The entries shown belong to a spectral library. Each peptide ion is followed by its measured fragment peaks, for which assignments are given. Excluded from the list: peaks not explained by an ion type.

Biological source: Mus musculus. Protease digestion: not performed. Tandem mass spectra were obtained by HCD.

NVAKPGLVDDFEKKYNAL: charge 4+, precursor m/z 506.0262
102.055 52 imm(E)
120.081 483 imm(F)
132.102 156 y1
136.076 87 imm(Y)
186.124 892 a2
203.139 87 y2
214.119 144 b2
268.166 136 int(PGL)
396.261 53 int(VAKP)
482.262 76 int(PGLVD)
536.948 353 y14^3+
564.290 118 y9^2+
579.645 116 y15^3+
597.289 58 int(PGLVDD)
603.325 105 y16^3+
608.339 51 y5
621.804 439 y10^2+
671.338 290 y11^2+
736.435 79 y6
756.390 118 y13^2+
795.910 55 y14-H2O^2+
796.410 69 y14-NH3^2+
804.917 999 y14^2+
865.477 60 y7
1242.602 67 y10
Confidence in the match: almost certain

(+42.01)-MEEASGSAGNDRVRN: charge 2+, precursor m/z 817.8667
102.056 36 imm(E)
104.054 17 imm(M)
133.061 13 y1
145.061 45 int(SG)
174.059 107 b1
231.098 17 int(EE-CO)
241.082 43 int(EE-H2O)
259.093 131 int(EE)
272.136 28 y2-NH3
289.162 24 y2
303.101 121 b2
312.119 16 int(EEA-H2O)
330.130 34 int(EEA)
371.205 14 y3-NH3
388.231 33 y3
412.279 37 int(RVR)
432.144 154 b3
451.234 17 y8^2+
494.750 13 y9^2+
503.181 114 b4
523.261 21 y10^2+
527.305 41 y4-NH3
544.332 144 y4
566.778 18 y11^2+
572.204 17 b5-H2O
590.213 33 b5
593.782 42 y12-NH3^2+
602.296 119 y12^2+
629.224 25 b6-H2O
642.332 16 y5-NH3
658.304 29 y13-NH3^2+
666.817 87 y13^2+
716.256 17 b7-H2O
722.826 13 y14-NH3^2+
731.340 20 y14^2+
751.837 113 b14^2+
787.293 18 b8-H2O
808.859 111 precursor-H2O^2+
809.351 999 precursor-NH3^2+
813.397 46 y7-NH3
884.435 31 y8-NH3
1028.488 45 y10-NH3
1115.521 51 y11-NH3
1186.558 27 y12-NH3
1247.495 14 b12
Confidence in the match: almost certain

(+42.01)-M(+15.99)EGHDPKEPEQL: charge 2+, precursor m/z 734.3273
101.071 117 imm(Q)
102.055 292 imm(E)
110.072 224 imm(H)
132.102 135 y1
190.053 433 b1
242.150 468 y2-H2O
243.134 463 y2-NH3
260.161 364 y2
310.115 71 int(GHD)
319.096 70 b2
355.161 349 int(PEQ)
355.198 79 int(PKE)
356.146 95 int(EPE)
439.158 117 int(EGHD)
449.179 70 b4-CH4SO
469.230 90 y4-NH3
485.181 108 a4
486.256 705 y4
513.177 215 b4
546.770 113 y9^2+
564.205 410 b5-CH4SO
575.282 78 y10^2+
604.748 119 b10^2+
610.192 68 b5-H2O
628.204 999 b5
639.803 73 y11^2+
660.265 114 b11-NH3^2+
668.778 237 b11^2+
702.326 561 precursor-CH4SO^2+
709.353 81 int(PKEPEQ)
725.319 163 precursor-H2O^2+
840.446 716 y7
853.351 86 b7
918.396 102 b8-CH4SO
955.473 111 y8
964.383 228 b8-H2O
982.394 275 b8
1144.490 71 b10-CH4SO
1208.490 135 b10
Confidence in the match: almost certain

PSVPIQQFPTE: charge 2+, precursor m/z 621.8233
120.081 359 imm(F)
130.050 343 y1-H2O
148.061 189 y1
157.097 55 a2
167.082 328 b2-H2O
185.092 287 b2
231.098 99 y2-H2O
249.108 296 y2
256.166 54 a3
266.150 347 b3-H2O
284.161 199 b3
328.151 211 y3-H2O
339.203 323 int(PIQ)
346.161 999 y3
381.214 83 b4
404.194 88 int(QQF)
467.262 297 int(PIQQ)
475.220 63 y4-H2O
493.230 229 y4
494.298 96 b5
603.275 75 y5-H2O
604.347 89 b6-H2O
614.330 308 int(PIQQF)
732.404 72 b7-H2O
750.415 124 b7
879.474 56 b8-H2O
897.483 67 b8
Confidence in the match: almost certain